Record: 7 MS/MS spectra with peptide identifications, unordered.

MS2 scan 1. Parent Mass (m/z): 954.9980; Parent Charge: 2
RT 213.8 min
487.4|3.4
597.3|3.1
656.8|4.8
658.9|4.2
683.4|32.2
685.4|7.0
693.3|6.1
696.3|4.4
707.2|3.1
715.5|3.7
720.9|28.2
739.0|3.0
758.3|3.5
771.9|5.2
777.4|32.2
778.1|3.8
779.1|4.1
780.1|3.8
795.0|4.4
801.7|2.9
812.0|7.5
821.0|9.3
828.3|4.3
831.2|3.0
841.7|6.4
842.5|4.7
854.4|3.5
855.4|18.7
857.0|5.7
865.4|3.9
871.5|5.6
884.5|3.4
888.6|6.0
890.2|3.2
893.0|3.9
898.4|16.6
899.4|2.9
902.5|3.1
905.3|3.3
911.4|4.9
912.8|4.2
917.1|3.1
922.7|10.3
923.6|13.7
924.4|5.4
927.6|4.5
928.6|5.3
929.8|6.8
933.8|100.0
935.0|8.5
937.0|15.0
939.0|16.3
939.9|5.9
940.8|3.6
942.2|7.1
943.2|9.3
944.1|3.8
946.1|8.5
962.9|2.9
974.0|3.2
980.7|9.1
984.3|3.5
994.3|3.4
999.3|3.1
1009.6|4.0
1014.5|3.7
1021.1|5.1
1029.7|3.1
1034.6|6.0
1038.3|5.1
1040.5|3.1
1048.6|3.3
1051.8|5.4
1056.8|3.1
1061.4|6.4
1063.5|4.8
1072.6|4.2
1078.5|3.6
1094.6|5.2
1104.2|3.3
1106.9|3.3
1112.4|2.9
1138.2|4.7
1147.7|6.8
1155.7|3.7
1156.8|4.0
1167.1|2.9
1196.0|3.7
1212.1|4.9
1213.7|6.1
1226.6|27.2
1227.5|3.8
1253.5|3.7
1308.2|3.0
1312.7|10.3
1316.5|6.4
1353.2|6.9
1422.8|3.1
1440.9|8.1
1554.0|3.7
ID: (tmt)-LGSPVPSC(cam)SVVGAISSY 99%
Monoisotopic mass: 1907.9866 Da; Backbone bonds with an ion: 6 of 16; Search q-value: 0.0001; Protein: Xylulose kinase (Xylb, Q3MIF4); Organism: Rattus norvegicus
Fragment matches: b_5+ at 683.4 | y_12+ at 1226.6 | b_11+ at 1312.7 | precursor-H2O++ at 946.1 | b_13+ at 1440.9 | b_10+ at 1213.7 | y_7+ at 696.3 | b_8-H2O+ at 1009.6 | y_12+ isotope at 1227.5 | b_14+ at 1554.0 | b_3+ at 487.4 | y_6+ at 597.3

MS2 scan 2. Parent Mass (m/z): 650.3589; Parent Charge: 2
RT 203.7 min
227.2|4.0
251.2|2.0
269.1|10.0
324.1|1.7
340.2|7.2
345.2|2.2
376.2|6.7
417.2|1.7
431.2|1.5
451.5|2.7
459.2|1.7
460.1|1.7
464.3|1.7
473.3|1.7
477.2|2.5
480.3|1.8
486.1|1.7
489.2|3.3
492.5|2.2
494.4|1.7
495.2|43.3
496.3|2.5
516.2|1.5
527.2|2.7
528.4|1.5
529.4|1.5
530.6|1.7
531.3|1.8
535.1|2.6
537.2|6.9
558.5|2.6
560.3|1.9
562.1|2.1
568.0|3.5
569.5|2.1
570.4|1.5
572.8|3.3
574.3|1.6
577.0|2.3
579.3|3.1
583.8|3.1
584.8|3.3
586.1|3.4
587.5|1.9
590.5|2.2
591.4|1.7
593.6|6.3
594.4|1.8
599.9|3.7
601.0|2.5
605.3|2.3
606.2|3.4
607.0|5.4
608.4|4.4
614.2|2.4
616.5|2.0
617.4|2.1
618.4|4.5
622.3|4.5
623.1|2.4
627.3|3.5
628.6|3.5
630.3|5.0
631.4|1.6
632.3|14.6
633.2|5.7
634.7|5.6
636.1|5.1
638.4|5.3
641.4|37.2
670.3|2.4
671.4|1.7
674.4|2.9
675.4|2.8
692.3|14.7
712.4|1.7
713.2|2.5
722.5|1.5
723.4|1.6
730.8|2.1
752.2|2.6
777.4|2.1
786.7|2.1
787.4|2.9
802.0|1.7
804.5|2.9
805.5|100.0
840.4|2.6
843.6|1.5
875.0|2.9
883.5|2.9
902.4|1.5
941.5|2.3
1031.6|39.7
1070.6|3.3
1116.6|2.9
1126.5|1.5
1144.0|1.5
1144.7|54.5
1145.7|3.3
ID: (tmt)-DFSLLPELH 99%
Monoisotopic mass: 1298.7073 Da; Backbone bonds with an ion: 6 of 8; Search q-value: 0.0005; Protein: Peroxisomal acyl-coenzyme A oxidase 2 (Acox2, P97562); Organism: Rattus norvegicus
Fragment matches: b_5+ at 805.5 | b_8+ at 1144.7 | y_4+ at 495.2 | b_7+ at 1031.6 | precursor-H2O++ at 641.4 | b_4+ at 692.3 | y_2+ at 269.1 | y_5+ at 608.4 | b_8+ isotope at 1145.7 | b_3+ at 579.3 | b_4-H2O+ at 674.4 | y_4+ isotope at 496.3 | y_4-H2O+ at 477.2 | b_1+ at 345.2

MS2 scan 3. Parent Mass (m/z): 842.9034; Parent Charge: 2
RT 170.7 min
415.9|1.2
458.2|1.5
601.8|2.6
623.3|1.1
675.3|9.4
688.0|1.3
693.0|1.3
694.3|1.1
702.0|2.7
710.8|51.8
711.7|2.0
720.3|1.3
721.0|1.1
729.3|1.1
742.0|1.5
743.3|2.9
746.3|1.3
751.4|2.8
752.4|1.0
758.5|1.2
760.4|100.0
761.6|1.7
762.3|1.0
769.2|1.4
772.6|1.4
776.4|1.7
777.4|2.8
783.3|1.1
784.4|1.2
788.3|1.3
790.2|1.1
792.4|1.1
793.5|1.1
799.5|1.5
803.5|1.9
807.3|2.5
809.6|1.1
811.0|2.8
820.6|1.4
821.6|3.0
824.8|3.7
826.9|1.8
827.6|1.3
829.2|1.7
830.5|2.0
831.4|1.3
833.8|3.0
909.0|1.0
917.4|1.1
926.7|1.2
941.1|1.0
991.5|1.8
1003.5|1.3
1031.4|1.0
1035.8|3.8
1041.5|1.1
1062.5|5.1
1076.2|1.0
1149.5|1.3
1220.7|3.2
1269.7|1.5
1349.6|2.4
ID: (tmt)-ANC(cam)IDSTASAEAVF 90%
Monoisotopic mass: 1683.7977 Da; Backbone bonds with an ion: 3 of 13; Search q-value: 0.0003
Fragment matches: b_11++ at 675.3 | b_8+ at 1062.5 | b_10+ at 1220.7 | precursor-H2O++ at 833.8 | y_8-H2O+ at 777.4 | b_11+ at 1349.6

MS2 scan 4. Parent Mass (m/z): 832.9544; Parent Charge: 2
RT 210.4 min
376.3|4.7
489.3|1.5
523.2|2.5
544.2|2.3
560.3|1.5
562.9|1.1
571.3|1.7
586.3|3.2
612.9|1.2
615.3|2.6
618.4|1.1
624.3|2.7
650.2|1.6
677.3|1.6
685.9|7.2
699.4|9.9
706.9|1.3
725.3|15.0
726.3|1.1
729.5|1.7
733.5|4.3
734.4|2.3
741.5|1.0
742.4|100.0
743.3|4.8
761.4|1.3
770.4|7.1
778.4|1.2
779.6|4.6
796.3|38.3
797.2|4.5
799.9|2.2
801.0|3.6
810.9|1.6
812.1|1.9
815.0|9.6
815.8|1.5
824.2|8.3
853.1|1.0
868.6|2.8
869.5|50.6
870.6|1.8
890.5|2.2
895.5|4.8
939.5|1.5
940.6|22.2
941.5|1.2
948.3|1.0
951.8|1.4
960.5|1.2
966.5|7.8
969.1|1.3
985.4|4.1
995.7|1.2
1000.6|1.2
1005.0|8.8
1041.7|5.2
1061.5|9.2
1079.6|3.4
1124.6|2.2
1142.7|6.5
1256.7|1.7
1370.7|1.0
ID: (tmt)-ENIIAVATTNNLY 99%
Monoisotopic mass: 1663.8984 Da; Backbone bonds with an ion: 8 of 12; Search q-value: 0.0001; Protein: Serine/threonine-protein phosphatase 2A 55 kDa regulatory subunit B alpha isoform (Ppp2r2a, P36876); Organism: Rattus norvegicus
Fragment matches: a_5+ at 742.4 | b_6+ at 869.5 | y_7+ at 796.3 | b_7+ at 940.6 | y_6+ at 725.3 | b_4+ at 699.4 | y_10-H2O+ at 1061.5 | precursor-H2O++ at 824.2 | y_9+ at 966.5 | b_5+ at 770.4 | b_9+ at 1142.7 | b_8+ at 1041.7 | y_8+ at 895.5 | y_7+ isotope at 797.2 | y_10+ at 1079.6 | b_3+ at 586.3 | y_5+ at 624.3 | y_4+ at 523.2 | b_9-H2O+ at 1124.6 | b_6+ isotope at 870.6 | b_10+ at 1256.7 | b_7+ isotope at 941.5 | y_6+ isotope at 726.3

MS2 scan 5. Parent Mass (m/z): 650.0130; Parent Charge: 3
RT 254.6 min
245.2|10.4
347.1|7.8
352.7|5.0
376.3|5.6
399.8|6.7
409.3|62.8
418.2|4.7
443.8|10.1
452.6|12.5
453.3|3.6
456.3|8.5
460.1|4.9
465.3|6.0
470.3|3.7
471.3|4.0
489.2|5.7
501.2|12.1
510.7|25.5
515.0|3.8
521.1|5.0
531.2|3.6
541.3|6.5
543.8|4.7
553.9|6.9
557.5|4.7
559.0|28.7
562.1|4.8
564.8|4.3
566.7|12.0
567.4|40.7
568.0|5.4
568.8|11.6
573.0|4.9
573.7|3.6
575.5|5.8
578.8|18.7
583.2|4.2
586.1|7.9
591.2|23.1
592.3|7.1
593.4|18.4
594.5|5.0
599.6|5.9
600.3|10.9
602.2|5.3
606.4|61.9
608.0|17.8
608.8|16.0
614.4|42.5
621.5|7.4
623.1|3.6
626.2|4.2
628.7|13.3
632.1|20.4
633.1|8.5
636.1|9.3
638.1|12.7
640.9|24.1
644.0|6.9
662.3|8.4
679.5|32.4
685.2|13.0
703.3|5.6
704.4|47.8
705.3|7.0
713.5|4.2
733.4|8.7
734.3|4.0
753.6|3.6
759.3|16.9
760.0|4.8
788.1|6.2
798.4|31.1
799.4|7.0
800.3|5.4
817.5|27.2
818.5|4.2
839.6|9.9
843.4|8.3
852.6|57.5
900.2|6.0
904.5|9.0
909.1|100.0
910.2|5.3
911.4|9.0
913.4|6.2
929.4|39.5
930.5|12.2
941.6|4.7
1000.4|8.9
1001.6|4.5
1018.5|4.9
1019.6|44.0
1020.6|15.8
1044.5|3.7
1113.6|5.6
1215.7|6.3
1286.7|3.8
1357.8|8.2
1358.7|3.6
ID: (tmt)-FDVLLSDPVAAC(cam)GELI 99%
Monoisotopic mass: 1947.0226 Da; Backbone bonds with an ion: 11 of 15; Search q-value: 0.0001
Fragment matches: b_15++ at 909.1 | b_5++ at 409.3 | b_14++ at 852.6 | b_4+ at 704.4 | b_7+ at 1019.6 | y_9+ at 929.4 | b_11++ at 679.5 | b_8++ at 559.0 | b_5+ at 817.5 | y_5+ at 591.2 | b_12++ at 759.3 | b_9++ at 608.8 | b_7+ isotope at 1020.6 | y_9+ isotope at 930.5 | y_2+ at 245.2 | b_6+ at 904.5 | y_9-H2O+ at 911.4 | y_7+ at 733.4 | y_6+ at 662.3 | b_14-H2O++ at 843.4 | b_11+ or y_13+ at 1357.8 | y_5+ isotope at 592.3 | b_4+ isotope at 705.3 | b_9+ at 1215.7 | b_5+ isotope at 818.5 | y_7+ isotope at 734.3 | b_10+ at 1286.7 | y_10+ at 1044.5

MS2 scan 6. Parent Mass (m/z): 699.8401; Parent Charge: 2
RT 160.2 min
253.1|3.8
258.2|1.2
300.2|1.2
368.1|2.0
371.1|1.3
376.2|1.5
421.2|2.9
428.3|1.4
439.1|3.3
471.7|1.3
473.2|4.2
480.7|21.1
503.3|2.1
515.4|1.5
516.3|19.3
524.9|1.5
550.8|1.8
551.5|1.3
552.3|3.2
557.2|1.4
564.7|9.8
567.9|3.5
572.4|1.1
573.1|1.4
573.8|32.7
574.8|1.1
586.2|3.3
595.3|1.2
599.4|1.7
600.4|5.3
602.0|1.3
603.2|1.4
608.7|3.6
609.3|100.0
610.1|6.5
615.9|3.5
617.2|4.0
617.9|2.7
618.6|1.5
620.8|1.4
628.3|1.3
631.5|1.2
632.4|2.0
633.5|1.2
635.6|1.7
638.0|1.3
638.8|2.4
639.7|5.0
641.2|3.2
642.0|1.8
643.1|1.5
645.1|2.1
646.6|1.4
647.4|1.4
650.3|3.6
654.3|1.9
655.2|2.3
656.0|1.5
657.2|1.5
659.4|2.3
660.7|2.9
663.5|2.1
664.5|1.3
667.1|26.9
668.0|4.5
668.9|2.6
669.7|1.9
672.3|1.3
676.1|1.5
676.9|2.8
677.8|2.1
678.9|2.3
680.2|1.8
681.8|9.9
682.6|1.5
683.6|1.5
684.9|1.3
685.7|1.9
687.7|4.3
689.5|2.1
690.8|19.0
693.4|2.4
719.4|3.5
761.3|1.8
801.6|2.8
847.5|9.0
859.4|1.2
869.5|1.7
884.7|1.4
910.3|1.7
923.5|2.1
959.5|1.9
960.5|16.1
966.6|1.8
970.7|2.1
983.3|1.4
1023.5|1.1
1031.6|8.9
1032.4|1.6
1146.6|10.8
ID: (tmt)-C(cam)LSEQIADAY 90%
Monoisotopic mass: 1397.6700 Da; Backbone bonds with an ion: 6 of 9; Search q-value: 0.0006; Protein: Torsin-1A-interacting protein 1 (Tor1aip1, Q5PQX1); Organism: Rattus norvegicus
Fragment matches: precursor-H2O++ at 690.8 | b_6+ at 960.5 | b_8+ at 1146.6 | b_5+ at 847.5 | b_7+ at 1031.6 | y_2+ at 253.1 | b_4+ at 719.4 | y_4+ at 439.1 | y_5+ at 552.3 | y_4-H2O+ at 421.2 | b_2+ at 503.3 | b_7+ isotope at 1032.4

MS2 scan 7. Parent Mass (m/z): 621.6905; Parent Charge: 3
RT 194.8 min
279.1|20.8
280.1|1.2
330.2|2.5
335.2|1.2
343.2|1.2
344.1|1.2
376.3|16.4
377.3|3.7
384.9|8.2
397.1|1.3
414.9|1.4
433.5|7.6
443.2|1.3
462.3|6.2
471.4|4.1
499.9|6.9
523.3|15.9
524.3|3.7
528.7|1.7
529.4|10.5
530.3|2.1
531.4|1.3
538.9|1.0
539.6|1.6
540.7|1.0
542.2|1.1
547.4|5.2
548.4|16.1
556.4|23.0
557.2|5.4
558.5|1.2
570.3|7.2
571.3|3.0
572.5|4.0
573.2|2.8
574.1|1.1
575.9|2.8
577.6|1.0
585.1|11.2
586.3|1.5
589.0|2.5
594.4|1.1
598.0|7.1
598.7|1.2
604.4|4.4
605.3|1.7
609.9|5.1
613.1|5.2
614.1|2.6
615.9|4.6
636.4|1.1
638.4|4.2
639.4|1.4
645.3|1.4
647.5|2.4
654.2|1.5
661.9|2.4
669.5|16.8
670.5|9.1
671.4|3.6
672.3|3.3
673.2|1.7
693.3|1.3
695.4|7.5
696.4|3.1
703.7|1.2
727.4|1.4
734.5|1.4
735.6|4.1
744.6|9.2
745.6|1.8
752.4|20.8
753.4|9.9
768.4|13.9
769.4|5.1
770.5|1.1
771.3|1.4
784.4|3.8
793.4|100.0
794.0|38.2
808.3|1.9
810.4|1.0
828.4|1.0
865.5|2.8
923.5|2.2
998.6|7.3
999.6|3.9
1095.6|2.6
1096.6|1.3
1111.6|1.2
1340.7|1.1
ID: (tmt)-GALVVVN(deam)DLGGDFK(tmt) 95%
Monoisotopic mass: 1862.0555 Da; Backbone bonds with an ion: 9 of 13; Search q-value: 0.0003; Protein: Peroxisomal multifunctional enzyme type 2 (Hsd17b4, P97852); Organism: Rattus norvegicus
Fragment matches: b_9++ at 556.4 | y_5+ at 752.4 | b_5+ at 669.5 | y_1+ at 376.3 | y_8++ at 548.4 | y_2+ at 523.3 | b_6+ at 768.4 | b_10++ at 585.1 | b_13++ or y_12-H2O++ at 744.6 | b_5+ isotope at 670.5 | b_6++ at 384.9 | y_4+ at 695.4 | b_8+ at 998.6 | b_4+ at 570.3 | y_9++ at 598.0 | b_8++ at 499.9 | b_9-H2O++ at 547.4 | b_6+ isotope at 769.4 | b_11-H2O++ at 604.4 | b_3+ at 471.4 | b_8+ isotope at 999.6 | y_2+ isotope at 524.3 | y_1+ isotope at 377.3 | y_4+ isotope at 696.4 | b_4+ isotope at 571.3 | b_10-H2O++ at 575.9 | y_8+ at 1095.6 | a_2+ at 330.2 | y_10++ at 647.5 | b_12-H2O++ at 661.9 | y_8+ isotope at 1096.6 | b_12+ at 1340.7

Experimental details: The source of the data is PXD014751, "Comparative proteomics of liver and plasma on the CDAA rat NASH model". Derived from Rattus norvegicus. Recorded for this sample: strain: Han Wistar (RjHan:WI); time: 12 weeks on diet; diet: CDAA and CSAA animals mixed in one TMT plex. Digestion enzyme: trypsin. Precursors were fragmented using CID; instrument: Orbitrap Fusion Lumos. The fragment scans are low resolution (about ±0.5 m/z).